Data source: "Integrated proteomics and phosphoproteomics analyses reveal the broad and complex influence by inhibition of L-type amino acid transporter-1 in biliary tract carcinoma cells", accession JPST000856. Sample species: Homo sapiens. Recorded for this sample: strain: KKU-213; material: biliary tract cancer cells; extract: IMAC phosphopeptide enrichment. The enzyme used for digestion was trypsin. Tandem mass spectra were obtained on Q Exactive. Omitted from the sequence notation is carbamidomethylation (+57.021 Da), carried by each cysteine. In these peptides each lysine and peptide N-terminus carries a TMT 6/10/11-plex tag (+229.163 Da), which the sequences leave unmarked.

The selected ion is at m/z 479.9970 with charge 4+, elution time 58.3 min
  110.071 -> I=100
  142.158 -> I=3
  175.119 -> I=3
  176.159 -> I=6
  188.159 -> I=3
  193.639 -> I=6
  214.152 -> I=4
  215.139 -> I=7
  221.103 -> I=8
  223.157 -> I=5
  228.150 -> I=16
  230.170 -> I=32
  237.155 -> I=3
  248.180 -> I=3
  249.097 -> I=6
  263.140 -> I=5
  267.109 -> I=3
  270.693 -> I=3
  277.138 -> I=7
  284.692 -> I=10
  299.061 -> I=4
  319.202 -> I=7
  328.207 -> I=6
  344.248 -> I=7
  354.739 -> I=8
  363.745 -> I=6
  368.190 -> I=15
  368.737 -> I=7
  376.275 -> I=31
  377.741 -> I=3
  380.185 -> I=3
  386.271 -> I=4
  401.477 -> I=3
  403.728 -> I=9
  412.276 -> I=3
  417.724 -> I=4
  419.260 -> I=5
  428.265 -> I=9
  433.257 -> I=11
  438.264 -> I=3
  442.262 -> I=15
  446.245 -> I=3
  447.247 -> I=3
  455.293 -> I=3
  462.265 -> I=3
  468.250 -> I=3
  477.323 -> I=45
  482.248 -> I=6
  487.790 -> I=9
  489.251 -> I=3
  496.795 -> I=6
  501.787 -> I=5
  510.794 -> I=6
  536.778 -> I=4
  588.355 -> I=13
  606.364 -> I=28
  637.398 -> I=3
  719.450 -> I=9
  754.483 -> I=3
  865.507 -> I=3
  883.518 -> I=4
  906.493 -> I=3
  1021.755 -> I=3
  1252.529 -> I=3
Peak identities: 376.275 [y1 +K] | 477.323 [y2 +T] | 606.364 [y3 +E] | 719.450 [y4 +L] | 386.271 [b1 +R] | 193.639 [b1++] | 277.138 [b2++ +S[Phospho]] | 588.355 [y3-H2O] | 455.293 [b2-H3PO4] | 228.150 [b2-H3PO4++] | 284.692 [b3-H3PO4++] | 368.190 [b4-H3PO4++] | 417.724 [b5-H3PO4++] | 482.248 [b6-H3PO4++] | 249.097 [internal-EH-H2O] | 267.109 [internal-EH] | 110.071 [H immonium] | 230.170 [tag ion]
Best hit: RS[Phospho]LS[Phospho]VEHLETK
How sure: 0.99
Alternative assignments: none
Calculated mass: 1915.9575 Da
Precursor error: +0.7 ppm
Explained intensity: 60%
Bonds covered: 6 of 10
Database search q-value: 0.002
Protein: Tyrosine-protein phosphatase non-receptor type 3 (PTPN3, P26045)
Location: 356-366
Organism: Homo sapiens